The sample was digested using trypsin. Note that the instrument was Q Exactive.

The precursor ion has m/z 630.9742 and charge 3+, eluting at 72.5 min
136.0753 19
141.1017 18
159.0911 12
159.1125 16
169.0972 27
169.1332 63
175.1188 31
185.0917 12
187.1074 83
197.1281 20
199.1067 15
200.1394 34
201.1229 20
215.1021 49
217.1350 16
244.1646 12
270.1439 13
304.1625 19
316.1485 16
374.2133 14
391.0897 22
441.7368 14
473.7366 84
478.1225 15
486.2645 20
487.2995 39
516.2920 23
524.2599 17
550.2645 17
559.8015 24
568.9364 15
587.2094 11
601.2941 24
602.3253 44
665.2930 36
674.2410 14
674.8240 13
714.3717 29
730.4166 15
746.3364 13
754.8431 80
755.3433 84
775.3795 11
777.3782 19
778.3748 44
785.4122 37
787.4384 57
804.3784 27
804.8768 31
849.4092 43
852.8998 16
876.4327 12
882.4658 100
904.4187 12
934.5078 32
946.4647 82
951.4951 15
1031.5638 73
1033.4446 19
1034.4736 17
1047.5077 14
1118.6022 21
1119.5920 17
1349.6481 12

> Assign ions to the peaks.
159.1125 -> a(2), 169.0972 -> b(2)-H2O, 175.1188 -> y(1), 187.1074 -> b(2), 374.2133 -> y(3), 391.0897 -> C(cam)DD internal, 478.1225 -> C(cam)DDS internal, 487.2995 -> y(4), 516.2920 -> y(9)++, 559.8015 -> y(10)++, 568.9364 -> y(15)+++, 587.2094 -> PVC(cam)DD internal, 602.3253 -> y(5), 674.2410 -> PVC(cam)DDS internal, 674.8240 -> y(12)++, 730.4166 -> y(6), 746.3364 -> y(13)-NH3++, 754.8431 -> y(13)++, 755.3433 -> y(13)++ isotope, 787.4384 -> y(7), 804.3784 -> y(14)++, 804.8768 -> y(14)++ isotope, 852.8998 -> y(15)++, 934.5078 -> y(8), 1031.5638 -> y(9), 1118.6022 -> y(10)

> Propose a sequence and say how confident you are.
  VSPVC(cam)DDSPFGKDIQAR: 0.99